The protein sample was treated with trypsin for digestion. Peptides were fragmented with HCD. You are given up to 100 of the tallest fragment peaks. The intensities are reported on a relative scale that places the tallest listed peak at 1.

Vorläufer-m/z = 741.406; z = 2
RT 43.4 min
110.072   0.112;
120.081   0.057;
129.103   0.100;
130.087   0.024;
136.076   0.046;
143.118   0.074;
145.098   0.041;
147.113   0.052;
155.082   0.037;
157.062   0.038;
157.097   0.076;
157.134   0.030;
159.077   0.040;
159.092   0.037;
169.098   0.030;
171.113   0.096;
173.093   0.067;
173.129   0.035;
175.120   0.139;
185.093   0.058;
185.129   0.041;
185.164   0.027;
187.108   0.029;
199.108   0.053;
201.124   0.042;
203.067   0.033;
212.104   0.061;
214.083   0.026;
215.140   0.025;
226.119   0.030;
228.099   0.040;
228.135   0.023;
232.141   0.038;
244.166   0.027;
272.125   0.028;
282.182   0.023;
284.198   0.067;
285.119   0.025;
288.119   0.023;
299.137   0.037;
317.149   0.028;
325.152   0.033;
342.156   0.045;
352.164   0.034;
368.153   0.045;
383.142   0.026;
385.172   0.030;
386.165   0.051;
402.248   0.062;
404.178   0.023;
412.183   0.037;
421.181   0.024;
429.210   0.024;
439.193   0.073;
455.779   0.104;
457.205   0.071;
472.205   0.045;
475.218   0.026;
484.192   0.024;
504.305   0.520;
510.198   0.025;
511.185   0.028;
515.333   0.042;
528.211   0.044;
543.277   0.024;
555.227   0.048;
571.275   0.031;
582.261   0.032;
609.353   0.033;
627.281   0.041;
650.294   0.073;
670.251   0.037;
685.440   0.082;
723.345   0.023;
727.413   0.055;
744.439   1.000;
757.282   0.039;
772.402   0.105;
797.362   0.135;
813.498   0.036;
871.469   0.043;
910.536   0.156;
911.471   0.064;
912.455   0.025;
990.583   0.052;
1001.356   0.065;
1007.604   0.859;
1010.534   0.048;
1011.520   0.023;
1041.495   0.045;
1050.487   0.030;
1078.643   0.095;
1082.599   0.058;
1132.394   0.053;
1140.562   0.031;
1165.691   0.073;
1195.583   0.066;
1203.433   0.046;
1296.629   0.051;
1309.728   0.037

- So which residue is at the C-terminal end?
  Arginine [R].

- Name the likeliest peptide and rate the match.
  ATGSSAPPQGLLGLGR
Confidence: 99%

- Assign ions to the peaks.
  a2 at 145.098, b2-H2O at 155.082, b2 at 173.093, y1 at 175.120, b3-H2O at 212.104, GLG internal at 228.135, y2 at 232.141, GLL internal at 284.198, b4-H2O at 299.137, b4 at 317.149, b5-H2O at 386.165, y4 at 402.248, b5 at 404.178, y9 2+ at 455.779, b6-H2O at 457.205, b6 at 475.218, y10 2+ at 504.305, y5 at 515.333, y7 at 685.440, y8 at 813.498, y10-NH3 at 990.583, y10 at 1007.604, y11 at 1078.643, y14 at 1309.728
Likely also present: SPTGEVIFGGETMR, 2+, precursor 740.86. Ions: b2 at 185.093, b5 at 472.205, b6 at 571.275, y6 at 650.294, y7 at 797.362, y11 at 1195.583, y12 at 1296.629